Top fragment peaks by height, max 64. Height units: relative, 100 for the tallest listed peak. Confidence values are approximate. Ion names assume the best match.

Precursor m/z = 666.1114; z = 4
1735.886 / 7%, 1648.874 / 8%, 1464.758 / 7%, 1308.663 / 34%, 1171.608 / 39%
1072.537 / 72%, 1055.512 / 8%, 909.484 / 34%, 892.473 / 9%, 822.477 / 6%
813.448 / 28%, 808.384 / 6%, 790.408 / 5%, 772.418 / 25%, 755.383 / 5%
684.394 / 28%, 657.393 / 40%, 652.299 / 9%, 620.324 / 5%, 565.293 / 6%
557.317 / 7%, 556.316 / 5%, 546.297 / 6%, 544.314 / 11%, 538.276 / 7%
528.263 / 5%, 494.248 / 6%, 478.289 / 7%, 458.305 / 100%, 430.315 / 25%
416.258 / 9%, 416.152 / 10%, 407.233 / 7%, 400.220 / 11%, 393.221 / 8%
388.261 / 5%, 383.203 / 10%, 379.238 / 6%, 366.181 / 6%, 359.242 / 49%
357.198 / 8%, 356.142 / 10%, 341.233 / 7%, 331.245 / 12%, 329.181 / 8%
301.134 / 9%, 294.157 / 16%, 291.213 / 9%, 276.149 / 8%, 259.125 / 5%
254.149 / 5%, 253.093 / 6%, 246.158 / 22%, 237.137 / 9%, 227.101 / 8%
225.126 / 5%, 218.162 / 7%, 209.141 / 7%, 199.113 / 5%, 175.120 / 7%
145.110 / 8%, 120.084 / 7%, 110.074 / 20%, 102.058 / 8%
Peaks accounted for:
175.120	y(1)+ +R
416.258	y(4)+ +AGL
544.314	y(5)+ +Q
657.393	y(6)+ +L
772.418	y(7)+ +D
909.484	y(8)+ +H
1072.537	y(9)+ +Y
1171.608	y(10)+ +V
1308.663	y(11)+ +H
1464.758	y(13)+ +GV
1648.874	y(15)+ +AL
1735.886	y(16)+ +S
246.158	b(1)+ +[iTRAQ4plex]-T
359.242	b(2)+ +L
458.305	b(3)+ +V
684.394	b(5)+ +PE
813.448	b(6)+ +E
755.383	y(7)-NH3+
892.473	y(8)-NH3+
1055.512	y(9)-NH3+
528.263	y(9)-NH3++
341.233	b(2)-H2O+
218.162	a(1)+
331.245	a(2)+
430.315	a(3)+
227.101	PE internal
253.093	HD internal
329.181	SALG internal
356.142	PEE internal
393.221	GVHV internal
407.233	LGVH internal
416.152	YHD internal
110.074	H immonium
Rank 1: [iTRAQ4plex]-TLVPEELSALGVHVYHDLQAGLR
Chance of being right: 0.99
Molecular formula: C117[13C]3H193N32[15N]O35
Calculated monoisotopic mass: 2660.4408 Da
Precursor mass error: -9.1 ppm
Bonds covered: 17 of 22
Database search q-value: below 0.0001
Species: Acidithiobacillus ferrooxidans

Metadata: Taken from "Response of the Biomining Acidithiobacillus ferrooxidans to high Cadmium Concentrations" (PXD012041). Species sampled: Acidithiobacillus ferrooxidans ATCC 53993. Sample conditions: strain: ATCC 53993; material: cells; itraq mix: control (114), adapted to 100 mM CdSO4 (115), 60 min shock in 75 mM CdSO4 (116). Protease used: trypsin. Run on TripleTOF 5600.